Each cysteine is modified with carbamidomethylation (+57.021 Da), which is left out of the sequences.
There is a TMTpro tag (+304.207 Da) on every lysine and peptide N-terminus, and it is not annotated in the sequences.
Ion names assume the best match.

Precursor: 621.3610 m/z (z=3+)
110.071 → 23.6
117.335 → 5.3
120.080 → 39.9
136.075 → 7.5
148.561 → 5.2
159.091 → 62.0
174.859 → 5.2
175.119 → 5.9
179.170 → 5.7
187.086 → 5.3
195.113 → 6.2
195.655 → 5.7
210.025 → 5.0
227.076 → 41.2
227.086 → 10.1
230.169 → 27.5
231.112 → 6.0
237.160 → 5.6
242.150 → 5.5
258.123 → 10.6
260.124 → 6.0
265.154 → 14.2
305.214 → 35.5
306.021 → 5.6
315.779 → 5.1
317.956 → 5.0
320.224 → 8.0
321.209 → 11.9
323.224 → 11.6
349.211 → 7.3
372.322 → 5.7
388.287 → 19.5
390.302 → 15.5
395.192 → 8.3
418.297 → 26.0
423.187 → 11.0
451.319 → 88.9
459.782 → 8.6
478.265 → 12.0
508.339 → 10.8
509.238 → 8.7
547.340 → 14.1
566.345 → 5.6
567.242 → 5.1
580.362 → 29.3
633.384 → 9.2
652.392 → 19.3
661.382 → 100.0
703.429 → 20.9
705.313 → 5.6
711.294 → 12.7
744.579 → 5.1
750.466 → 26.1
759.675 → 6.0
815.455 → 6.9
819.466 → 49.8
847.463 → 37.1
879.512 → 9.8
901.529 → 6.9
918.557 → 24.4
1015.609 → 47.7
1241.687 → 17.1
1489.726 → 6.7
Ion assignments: 451.32 y1 +K, 580.36 y2 +E, 750.47 y4 +GL, 918.56 y6 +PA, 459.78 y6++, 1015.61 y7 +P, 418.30 b1 +L, 547.34 b2 +E, 661.38 b3 +N, 847.46 b4 +W, 901.53 y6-NH3, 390.30 a1, 633.38 a3, 819.47 a4, 195.11 int(PP), 242.15 int(AGL), 159.09 W immonium, 305.21 whole tag
Peptide call: LENWPPAGLEK (confidence 99%)
Mods: only the fixed ones | Monoisotopic mass: 1861.0595 Da | Share of listed intensity explained: 55% | Bonds covered: 8 of 10 | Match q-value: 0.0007 | Residues the ladder does not order: P6-A7, G8-L9

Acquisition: For digestion, trypsin was used. Analysis was carried out on Orbitrap Exploris 480. Fragment m/z values are singly charged equivalents where a charge could be assigned, and as recorded otherwise.